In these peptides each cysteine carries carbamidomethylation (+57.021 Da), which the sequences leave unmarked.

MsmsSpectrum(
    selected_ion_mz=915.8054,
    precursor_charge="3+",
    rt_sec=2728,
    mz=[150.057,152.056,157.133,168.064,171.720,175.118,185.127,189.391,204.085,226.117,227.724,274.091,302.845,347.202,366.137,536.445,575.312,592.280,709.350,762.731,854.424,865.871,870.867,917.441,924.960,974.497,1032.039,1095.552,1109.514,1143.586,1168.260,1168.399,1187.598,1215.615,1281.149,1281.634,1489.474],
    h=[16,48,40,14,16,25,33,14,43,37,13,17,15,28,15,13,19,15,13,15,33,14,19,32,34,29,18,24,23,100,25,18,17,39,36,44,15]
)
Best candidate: ALMGSPQLVAAVVRTMQNTSDLDTAR
Assignment confidence: fairly confident, 90%
Also possible: nothing close
Mods: none
Chemical formula: C114H197N35O39S2
Calculated mass: 2744.3949 Da
Mass error: -0.2 ppm
Cleavages seen: 8 of 25
Precursor neutral mass: 2744.394 Da
Peak identities: 157.133 a2, 175.118 y1, 185.127 b2, 347.202 y3, 575.312 y5, 854.424 y24+++, 924.960 y17++, 974.497 y18++, 1143.586 y21++, 1215.615 y23++

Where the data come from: Digestion protease: trypsin. The technique used to fragment the peptides was HCD.